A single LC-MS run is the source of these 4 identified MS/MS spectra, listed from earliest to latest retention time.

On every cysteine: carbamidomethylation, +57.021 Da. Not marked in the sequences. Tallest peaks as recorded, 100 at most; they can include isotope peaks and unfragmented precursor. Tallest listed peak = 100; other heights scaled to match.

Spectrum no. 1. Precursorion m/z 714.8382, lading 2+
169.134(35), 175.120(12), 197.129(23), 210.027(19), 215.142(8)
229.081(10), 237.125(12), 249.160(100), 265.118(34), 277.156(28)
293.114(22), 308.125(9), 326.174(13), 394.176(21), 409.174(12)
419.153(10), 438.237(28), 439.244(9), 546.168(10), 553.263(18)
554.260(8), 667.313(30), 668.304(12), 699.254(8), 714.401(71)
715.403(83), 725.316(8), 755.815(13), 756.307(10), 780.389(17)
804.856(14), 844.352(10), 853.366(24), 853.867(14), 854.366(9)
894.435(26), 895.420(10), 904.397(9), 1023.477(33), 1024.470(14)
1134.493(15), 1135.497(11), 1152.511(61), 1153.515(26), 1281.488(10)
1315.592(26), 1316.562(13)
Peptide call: IYEENLNN[+0.9840]GSFK (0.98)
Molecular formula: C63H93N15O23 | Calculated monoisotopic mass: 1427.6569 Da | Cleavages seen: 8 of 11
Matched peaks: 249.160: a_2; 265.118: internal YE-CO; 277.156: b_2; 293.114: internal YE; 438.237: y_4; 439.244: y_4 isotope; 553.263: y_5; 667.313: y_6; 780.389: y_7; 894.435: y_8; 1023.477: y_9; 1152.511: y_10; 1153.515: y_10 isotope; 1315.592: y_11

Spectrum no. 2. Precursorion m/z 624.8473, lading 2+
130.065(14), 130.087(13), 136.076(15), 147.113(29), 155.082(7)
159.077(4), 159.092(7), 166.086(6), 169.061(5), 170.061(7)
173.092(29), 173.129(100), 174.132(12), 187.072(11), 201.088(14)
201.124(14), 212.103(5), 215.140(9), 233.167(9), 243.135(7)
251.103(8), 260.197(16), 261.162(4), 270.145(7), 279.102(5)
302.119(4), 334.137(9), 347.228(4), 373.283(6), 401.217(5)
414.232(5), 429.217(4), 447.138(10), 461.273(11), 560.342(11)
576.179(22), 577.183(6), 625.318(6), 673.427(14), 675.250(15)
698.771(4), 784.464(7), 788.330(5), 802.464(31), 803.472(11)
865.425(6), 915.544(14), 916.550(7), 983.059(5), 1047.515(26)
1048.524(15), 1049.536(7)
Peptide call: EGFIELVNSIK (0.99)
Molecular formula: C57H93N13O18 | Calculated monoisotopic mass: 1247.6762 Da | Cleavages seen: 9 of 10 | Peptide ends: one end was not made by the enzyme
Matched peaks: 130.087: y_1-NH3; 147.113: y_1; 159.077: a_2; 169.061: b_2-H2O; 187.072: b_2; 260.197: y_2; 334.137: b_3; 347.228: y_3; 414.232: internal LVNS; 429.217: b_4-H2O; 461.273: y_4; 560.342: y_5; 673.427: y_6; 784.464: y_7-H2O; 802.464: y_7; 803.472: y_7 isotope; 915.544: y_8; 916.550: y_8 isotope

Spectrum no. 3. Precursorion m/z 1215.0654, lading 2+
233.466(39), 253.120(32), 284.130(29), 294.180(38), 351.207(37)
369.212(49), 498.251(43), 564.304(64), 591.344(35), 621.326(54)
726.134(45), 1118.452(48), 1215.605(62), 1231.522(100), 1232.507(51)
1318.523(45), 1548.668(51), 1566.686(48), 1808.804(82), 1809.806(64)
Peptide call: FSDEGTHESQISFTIEGPLTSF (0.90)
Molecular formula: C108H157N25O39 | Calculated monoisotopic mass: 2428.1071 Da | Cleavages seen: 6 of 21 | Peptide ends: one end was not made by the enzyme
Matched peaks: 253.120: y_2; 369.212: internal GPLT; 564.304: y_5; 621.326: y_6; 1118.452: b_10; 1231.522: b_11; 1548.668: b_14-H2O; 1566.686: b_14; 1808.804: b_16; 1809.806: b_16 isotope

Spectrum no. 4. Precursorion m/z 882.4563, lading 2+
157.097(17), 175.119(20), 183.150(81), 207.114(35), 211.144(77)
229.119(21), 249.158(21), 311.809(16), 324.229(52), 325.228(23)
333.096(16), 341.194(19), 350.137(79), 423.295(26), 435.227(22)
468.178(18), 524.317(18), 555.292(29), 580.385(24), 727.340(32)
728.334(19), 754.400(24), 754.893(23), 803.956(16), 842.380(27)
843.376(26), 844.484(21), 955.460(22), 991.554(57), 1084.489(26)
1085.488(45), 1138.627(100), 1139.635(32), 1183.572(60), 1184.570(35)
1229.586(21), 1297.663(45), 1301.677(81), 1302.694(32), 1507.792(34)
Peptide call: YADLYFFNDITLIR (0.90)
Molecular formula: C85H122N18O23 | Calculated monoisotopic mass: 1762.8930 Da | Cleavages seen: 6 of 13 | Peptide ends: one end was not made by the enzyme
Matched peaks: 175.119: y_1; 207.114: a_2; 350.137: b_3; 844.484: y_7; 991.554: y_8; 1138.627: y_9; 1139.635: y_9 isotope; 1301.677: y_10

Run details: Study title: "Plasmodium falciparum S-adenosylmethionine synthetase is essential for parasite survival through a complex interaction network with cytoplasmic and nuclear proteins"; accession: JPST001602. Conditions of this sample: organism: Plasmodium falciparum; strain: NF54; extract: streptavidin pull-down of biotinylated proteins; method: nanoLC-MS/MS Orbitrap Exploris 480 DDA positive mode. Protein digestion was performed with trypsin. Fragmented using HCD.